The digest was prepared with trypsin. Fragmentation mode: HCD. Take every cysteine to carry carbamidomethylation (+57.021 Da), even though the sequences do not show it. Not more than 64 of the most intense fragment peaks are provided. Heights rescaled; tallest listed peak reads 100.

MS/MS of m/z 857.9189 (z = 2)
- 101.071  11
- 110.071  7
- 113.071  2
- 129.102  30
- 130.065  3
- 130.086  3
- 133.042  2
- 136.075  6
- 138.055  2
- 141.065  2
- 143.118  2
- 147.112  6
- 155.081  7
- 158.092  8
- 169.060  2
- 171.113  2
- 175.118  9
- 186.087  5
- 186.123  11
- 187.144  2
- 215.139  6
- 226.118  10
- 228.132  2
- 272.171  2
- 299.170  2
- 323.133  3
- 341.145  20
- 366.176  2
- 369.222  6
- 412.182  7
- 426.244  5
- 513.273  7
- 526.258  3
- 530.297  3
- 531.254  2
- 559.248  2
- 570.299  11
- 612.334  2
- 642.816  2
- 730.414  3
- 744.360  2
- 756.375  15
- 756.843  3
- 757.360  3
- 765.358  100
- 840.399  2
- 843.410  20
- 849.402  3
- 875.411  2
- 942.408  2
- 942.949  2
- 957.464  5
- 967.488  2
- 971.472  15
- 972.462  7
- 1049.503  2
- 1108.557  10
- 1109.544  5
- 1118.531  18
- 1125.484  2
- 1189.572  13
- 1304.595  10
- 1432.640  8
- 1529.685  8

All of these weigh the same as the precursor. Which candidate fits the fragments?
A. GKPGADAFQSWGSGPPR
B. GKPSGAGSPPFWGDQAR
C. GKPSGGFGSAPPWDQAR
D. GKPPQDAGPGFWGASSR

GKPGADAFQSWGSGPPR, choice A. Matched b and y ions by option: 18 for A, 5 for B, 5 for C and 5 for D.

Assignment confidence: 99%
Fragment assignments: 101.071 [Imm-Q]; 155.081 [PG internal]; 158.092 [y1-NH3]; 175.118 [y1]; 186.123 [b2]; 226.118 [PGA internal]; 272.171 [y2]; 341.145 [PGAD internal]; 369.222 [y3]; 412.182 [PGADA internal]; 426.244 [y4]; 513.273 [y5]; 526.258 [b6]; 559.248 [PGADAF internal]; 570.299 [y6]; 744.360 [b8]; 756.375 [y7]; 756.843 [y15-NH3++]; 765.358 [y15++]; 843.410 [y8]; 849.402 [prec-NH3++]; 971.472 [y9]; 1118.531 [y10]; 1189.572 [y11]; 1304.595 [y12]; 1432.640 [y14]; 1529.685 [y15]